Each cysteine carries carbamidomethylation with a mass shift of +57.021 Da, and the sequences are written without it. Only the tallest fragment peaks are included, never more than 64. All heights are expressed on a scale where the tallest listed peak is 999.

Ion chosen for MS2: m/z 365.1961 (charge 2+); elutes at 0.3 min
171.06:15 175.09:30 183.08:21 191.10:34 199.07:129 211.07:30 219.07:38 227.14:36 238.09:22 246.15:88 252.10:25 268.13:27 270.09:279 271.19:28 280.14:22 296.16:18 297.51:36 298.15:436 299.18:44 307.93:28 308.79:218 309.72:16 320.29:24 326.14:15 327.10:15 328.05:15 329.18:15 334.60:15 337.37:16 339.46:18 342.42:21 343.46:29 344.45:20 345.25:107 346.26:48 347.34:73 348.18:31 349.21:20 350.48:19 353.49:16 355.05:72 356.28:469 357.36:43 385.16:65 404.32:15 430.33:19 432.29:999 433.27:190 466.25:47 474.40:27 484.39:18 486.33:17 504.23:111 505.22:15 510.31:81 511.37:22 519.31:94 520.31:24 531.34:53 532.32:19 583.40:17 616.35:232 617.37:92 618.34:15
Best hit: [Delta:H(2)C(2)]-DGVSVAR
Posterior probability: 85%
Modified residues: an acetaldehyde adduct on the N-terminus
Calculated mass: 728.3817 Da
Matched intensity: 60%
Bonds covered: 5 of 6
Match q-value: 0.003
Neutral mass: 728.378 Da
Peak assignments: {"432.29": "y4+", "356.28": "precursor-H2O++", "298.15": "b3+", "270.09": "a3+", "433.27": "y4+ isotope", "199.07": "b2+", "345.25": "y3+", "246.15": "y2+", "385.16": "b4+", "531.34": "y5+", "466.25": "b5-H2O+", "175.09": "y1+", "280.14": "b3-H2O+", "532.32": "y5+ isotope"}

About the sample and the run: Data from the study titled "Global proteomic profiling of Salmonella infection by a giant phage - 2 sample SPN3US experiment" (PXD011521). The proteins were cleaved with trypsin. Which instrument? LTQ Orbitrap Velos. Low-resolution MS/MS; allow 0.5 m/z on fragment masses.